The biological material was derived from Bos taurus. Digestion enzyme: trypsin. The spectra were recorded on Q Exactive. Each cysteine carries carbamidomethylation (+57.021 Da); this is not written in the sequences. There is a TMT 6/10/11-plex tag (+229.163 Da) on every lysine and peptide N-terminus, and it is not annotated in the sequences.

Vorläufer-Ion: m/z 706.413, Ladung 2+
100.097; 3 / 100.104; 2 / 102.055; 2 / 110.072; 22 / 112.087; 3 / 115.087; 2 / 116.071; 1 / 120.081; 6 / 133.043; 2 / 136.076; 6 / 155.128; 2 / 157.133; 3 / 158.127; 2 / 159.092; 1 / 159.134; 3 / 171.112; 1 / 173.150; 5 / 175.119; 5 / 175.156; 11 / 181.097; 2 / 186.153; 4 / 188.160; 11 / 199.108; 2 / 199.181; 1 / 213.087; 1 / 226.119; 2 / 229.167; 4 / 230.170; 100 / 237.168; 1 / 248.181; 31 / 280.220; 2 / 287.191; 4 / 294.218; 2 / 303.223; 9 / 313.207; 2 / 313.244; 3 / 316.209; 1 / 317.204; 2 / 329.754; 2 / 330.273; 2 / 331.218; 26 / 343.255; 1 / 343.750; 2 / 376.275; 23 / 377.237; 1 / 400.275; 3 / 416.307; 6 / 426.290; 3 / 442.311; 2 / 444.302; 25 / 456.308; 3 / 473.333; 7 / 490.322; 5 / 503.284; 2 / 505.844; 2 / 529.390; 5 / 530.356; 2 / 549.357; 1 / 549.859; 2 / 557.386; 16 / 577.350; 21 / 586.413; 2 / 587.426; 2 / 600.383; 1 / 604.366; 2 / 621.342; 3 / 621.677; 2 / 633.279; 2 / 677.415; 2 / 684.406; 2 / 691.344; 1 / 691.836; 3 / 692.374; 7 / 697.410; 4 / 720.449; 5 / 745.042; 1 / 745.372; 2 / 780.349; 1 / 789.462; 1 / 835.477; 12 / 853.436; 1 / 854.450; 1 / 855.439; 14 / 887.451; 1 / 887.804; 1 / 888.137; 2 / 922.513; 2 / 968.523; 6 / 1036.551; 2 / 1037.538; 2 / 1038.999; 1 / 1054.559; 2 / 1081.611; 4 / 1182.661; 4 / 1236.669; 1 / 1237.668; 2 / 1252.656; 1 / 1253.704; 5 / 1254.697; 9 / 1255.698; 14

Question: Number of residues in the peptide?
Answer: Its length is 8 residues.

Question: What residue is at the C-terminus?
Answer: Lysine [K].

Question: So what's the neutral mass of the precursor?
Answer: 1410.811 Da, the result of (m/z minus 1.00728) times 2.

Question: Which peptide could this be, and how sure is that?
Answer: TLIYN[Deamidated]SNK, probability 99%

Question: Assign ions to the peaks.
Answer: 136.076 -> imm. Y, 230.170 -> tag ion, 303.223 -> a1, 331.218 -> b1, 376.275 -> y1, 416.307 -> a2, 426.290 -> b2-H2O, 444.302 -> b2, 490.322 -> y2, 529.390 -> a3, 557.386 -> b3, 577.350 -> y3, 692.374 -> y4, 697.410 -> precursor-H2O++, 720.449 -> b4, 835.477 -> b5, 855.439 -> y5, 922.513 -> b6, 968.523 -> y6, 1036.551 -> b7, 1081.611 -> y7

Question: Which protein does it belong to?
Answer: Ig-like domain-containing protein (A0A3Q1LSF0), residues 66 to 73; number of other genes with the same peptide: 2.

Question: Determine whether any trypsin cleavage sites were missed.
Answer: None were missed.